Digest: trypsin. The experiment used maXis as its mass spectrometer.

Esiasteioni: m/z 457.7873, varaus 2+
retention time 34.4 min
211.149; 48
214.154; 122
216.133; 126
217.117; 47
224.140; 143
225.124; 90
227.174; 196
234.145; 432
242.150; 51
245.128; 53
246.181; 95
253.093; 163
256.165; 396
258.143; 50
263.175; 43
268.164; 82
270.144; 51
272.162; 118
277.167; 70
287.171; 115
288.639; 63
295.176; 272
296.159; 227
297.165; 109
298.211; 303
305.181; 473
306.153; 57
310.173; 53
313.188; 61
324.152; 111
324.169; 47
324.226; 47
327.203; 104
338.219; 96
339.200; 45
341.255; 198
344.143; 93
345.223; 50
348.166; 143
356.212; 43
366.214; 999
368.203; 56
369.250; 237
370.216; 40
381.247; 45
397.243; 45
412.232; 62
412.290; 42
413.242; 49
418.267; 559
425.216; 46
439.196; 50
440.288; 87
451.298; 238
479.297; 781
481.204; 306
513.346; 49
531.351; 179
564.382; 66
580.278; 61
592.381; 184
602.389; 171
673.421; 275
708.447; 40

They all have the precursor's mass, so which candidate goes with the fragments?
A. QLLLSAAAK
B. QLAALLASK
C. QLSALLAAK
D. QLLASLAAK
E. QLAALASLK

B. Matched b and y ions by option: 2 for A, 8 for B, 2 for C, 2 for D and 6 for E.

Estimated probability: 0.99
Peak labels: 214.15 = a2, 216.13 = y2-18, 217.12 = y2-17, 224.14 = b2-18, 225.12 = b2-17, 227.17 = int. LL, 234.15 = y2, 242.15 = b2, 256.17 = int. LAA, 272.16 = int. LAS, 287.17 = y3-18, 295.18 = b3-18, 296.16 = b3-17, 298.21 = int. ALL, 305.18 = y3, 313.19 = b3, 366.21 = b4-18, 369.25 = int. LAAL, 418.27 = y4, 479.30 = b5-18, 513.35 = y5-18, 531.35 = y5, 592.38 = b6-18, 602.39 = y6, 673.42 = y7